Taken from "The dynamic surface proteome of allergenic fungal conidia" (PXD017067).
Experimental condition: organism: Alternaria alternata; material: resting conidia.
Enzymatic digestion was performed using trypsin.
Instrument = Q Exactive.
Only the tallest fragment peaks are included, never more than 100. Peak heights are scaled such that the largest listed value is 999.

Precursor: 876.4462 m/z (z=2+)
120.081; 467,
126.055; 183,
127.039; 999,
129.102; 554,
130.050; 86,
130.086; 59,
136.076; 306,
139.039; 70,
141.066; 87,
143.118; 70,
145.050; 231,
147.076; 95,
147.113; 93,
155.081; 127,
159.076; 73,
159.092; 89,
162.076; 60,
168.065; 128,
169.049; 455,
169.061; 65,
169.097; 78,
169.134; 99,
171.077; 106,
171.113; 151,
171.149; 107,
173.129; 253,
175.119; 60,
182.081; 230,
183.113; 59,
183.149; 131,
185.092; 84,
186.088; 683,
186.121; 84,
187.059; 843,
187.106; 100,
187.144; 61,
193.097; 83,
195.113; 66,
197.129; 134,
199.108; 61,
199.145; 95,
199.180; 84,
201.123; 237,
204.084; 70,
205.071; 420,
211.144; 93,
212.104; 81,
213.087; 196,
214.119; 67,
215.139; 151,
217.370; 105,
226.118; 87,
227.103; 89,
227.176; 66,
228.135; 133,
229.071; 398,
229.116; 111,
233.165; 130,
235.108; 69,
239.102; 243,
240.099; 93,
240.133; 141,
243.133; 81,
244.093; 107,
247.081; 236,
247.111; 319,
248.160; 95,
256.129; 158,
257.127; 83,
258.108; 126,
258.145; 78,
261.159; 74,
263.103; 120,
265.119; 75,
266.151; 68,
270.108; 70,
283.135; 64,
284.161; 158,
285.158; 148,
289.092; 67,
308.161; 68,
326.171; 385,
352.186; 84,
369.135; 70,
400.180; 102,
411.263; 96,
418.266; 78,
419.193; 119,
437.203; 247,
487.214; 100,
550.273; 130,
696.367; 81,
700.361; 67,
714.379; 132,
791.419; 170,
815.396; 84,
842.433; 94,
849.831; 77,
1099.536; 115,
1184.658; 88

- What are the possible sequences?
  ANVDSKVQQELTSLGY
Reliability: confident, 99%
Alternatives: none found

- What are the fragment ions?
  136.076 is imm. Y; 169.061 is b_2-NH3; 182.081 is y_1; 186.088 is b_2; 239.102 is y_2; 285.158 is b_3; 352.186 is y_3; 400.180 is b_4; 487.214 is b_5; 550.273 is b_10^2; 696.367 is b_7-H2O; 714.379 is b_7; 842.433 is b_8; 1099.536 is b_10

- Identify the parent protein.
  60S ribosomal protein (AA0117_g7204, A0A177DWA3, Alternaria alternata), residues 187 to 202.